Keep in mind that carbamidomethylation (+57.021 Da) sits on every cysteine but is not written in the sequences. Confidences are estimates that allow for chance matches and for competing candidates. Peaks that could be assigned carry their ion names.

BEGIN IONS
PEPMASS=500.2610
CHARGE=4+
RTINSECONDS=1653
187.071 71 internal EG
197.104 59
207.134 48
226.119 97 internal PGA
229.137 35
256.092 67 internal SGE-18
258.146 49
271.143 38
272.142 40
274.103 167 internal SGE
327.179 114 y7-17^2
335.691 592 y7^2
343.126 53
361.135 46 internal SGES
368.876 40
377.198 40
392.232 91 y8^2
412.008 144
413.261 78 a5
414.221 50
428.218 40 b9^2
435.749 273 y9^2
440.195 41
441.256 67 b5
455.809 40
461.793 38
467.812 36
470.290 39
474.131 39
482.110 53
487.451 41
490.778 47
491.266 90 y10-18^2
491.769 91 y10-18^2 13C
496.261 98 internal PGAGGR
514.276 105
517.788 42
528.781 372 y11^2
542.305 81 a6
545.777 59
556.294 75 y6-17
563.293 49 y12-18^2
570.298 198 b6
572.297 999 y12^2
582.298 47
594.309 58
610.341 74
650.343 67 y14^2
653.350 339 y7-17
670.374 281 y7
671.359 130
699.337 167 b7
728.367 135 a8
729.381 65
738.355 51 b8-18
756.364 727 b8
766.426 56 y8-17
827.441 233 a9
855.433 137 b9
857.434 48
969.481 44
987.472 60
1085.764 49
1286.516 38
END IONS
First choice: GGRGLEEGVSGESLPGAGGRR (probable)
Chemical formula: C80H136N30O30
Calculated mass: 1997.0039 Da
Mass error: +5.5 ppm
Explained intensity: 77%
Cleavages seen: 9 of 20
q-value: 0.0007
Protein match: Codanin-1 (CDAN1, Q8IWY9)
Location: 132-152
Organism: Homo sapiens
Precursor neutral mass: 1997.015 Da
Order not shown by the fragments: G1-L5, G11-E12, P15-R21

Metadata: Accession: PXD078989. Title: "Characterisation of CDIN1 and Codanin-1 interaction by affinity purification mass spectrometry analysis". The material is from Homo sapiens. Peptides were produced with trypsin as the protease. Fragmentation by HCD; spectra measured on Q Exactive.